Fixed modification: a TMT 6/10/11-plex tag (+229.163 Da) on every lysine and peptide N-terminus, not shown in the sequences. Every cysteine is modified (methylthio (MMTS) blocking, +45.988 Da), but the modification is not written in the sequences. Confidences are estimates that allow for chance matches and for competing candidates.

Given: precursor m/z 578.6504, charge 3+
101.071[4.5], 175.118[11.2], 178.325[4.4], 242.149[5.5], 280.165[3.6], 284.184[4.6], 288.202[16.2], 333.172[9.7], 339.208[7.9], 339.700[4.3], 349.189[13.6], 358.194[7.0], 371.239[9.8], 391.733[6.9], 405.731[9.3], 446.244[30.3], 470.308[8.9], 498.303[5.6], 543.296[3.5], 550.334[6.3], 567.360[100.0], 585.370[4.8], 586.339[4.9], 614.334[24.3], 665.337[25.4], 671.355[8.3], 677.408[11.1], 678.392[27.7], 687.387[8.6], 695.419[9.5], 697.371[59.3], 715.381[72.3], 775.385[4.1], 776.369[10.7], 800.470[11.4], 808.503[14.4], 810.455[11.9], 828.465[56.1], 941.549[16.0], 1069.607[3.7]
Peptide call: SEPATLLQPVT(+79.97)IR
Assignment confidence: 99%
Molecular formula: C71[13C]4H130N18[15N]O25P | Monoisotopic mass: 1732.9327 Da | Mass error: -1.9 ppm | Bond coverage: 9 of 12 | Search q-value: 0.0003 | Source protein: Myosin-binding protein C, fast-type (Mybpc2, Q5XKE0) | Location: 815-827 | Residues whose order the peaks leave open: S1-E2, P9-T11
Fragment assignments:
101.071 → Imm-Q
175.118 → y1
242.149 → int LQ
284.184 → y5-H3PO4++
288.202 → y2
333.172 → y5++
371.239 → y3-H3PO4
446.244 → b2
470.308 → y4-H3PO4
543.296 → b3
567.360 → y5-H3PO4
586.339 → a4
614.334 → b4
665.337 → y5
687.387 → a5
695.419 → y6-H3PO4
697.371 → b5-H2O
715.381 → b5
775.385 → y6-H2O
776.369 → y6-NH3
800.470 → a6
808.503 → y7-H3PO4
810.455 → b6-H2O
828.465 → b6
941.549 → b7
1069.607 → b8

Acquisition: The biological material was derived from Mus musculus. Recorded for this sample: strain: C57BL/6J; material: quadriceps muscle; extract: TiO2 phosphopeptide enrichment (acetyl-lysine flow-through); sex: female; mixed groups: young, aged, aged + Corylin, pooled reference. Protease for the digest: trypsin. The experiment used Orbitrap Fusion Lumos as its mass spectrometer.